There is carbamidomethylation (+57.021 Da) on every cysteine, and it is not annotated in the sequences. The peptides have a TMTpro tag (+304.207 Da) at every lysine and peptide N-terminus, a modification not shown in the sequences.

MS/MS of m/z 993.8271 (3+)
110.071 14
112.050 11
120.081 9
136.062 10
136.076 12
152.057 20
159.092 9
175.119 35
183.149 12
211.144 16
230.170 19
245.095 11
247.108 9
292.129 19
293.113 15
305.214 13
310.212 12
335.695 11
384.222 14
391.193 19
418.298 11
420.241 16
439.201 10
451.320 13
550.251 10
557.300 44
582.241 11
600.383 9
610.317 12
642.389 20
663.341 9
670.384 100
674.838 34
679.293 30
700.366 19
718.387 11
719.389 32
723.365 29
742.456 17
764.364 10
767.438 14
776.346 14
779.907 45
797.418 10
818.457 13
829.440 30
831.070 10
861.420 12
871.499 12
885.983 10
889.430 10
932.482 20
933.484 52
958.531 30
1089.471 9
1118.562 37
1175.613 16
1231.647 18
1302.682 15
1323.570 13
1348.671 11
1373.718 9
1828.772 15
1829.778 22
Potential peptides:
1) DHLPPPEEEPLVLMCGPPPM(ox)IQY | 0.60
2) DHLPPPEEEPLVLMCGPP(ox)PMIQY | 0.20
3) DHLPPPEEEPLVLMCGPPP(ox)MIQY | 0.20
These differ only in where the modification sits.
From protein: NADH-cytochrome b5 reductase 3 (CYB5R3, P00387) | Residues: 260-282 | Measured neutral mass: 2978.459 Da
Fragment ions (best match):
110.071 14 imm. H
112.050 11 ?
120.081 9 ?
136.062 10 ?
136.076 12 imm. Y
152.057 20 ?
159.092 9 ?
175.119 35 ?
183.149 12 ?
211.144 16 ?
230.170 19 ?
245.095 11 ?
247.108 9 ?
292.129 19 y2-18
293.113 15 y2-17
305.214 13 intact tag
310.212 12 internal-PLV
335.695 11 b3^2
384.222 14 b4^2
391.193 19 ?
418.298 11 ?
420.241 16 b1
439.201 10 internal-PPPM(ox)
451.320 13 ?
550.251 10 internal-PPPEE
557.300 44 b2
582.241 11 internal-PPEEE
600.383 9 ?
610.317 12 b8^2
642.389 20 a3
663.341 9 ?
670.384 100 b3
674.838 34 b9^2
679.293 30 internal-PPPEEE
700.366 19 y6-64
718.387 11 ?
719.389 32 ?
723.365 29 b10^2
742.456 17 ?
764.364 10 y6
767.438 14 b4
776.346 14 ?
779.907 45 b11^2
797.418 10 y7-64
818.457 13 ?
829.440 30 b12^2
831.070 10 ?
861.420 12 y7
871.499 12 ?
885.983 10 b13^2
889.430 10 ?
932.482 20 ?
933.484 52 ?
958.531 30 ?
1089.471 9 ?
1118.562 37 ?
1175.613 16 ?
1231.647 18 ?
1302.682 15 ?
1323.570 13 ?
1348.671 11 b9
1373.718 9 ?
1828.772 15 ?
1829.778 22 ?

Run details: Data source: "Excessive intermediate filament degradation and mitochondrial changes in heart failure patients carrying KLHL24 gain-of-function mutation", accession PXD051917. The analysed material came from Homo sapiens. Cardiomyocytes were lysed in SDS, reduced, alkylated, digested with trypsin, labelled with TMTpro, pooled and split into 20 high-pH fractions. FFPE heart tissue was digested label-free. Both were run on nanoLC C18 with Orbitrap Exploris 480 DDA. The proteins underwent trypsin digestion. MS2 spectra: HCD, acquired on Orbitrap Exploris 480.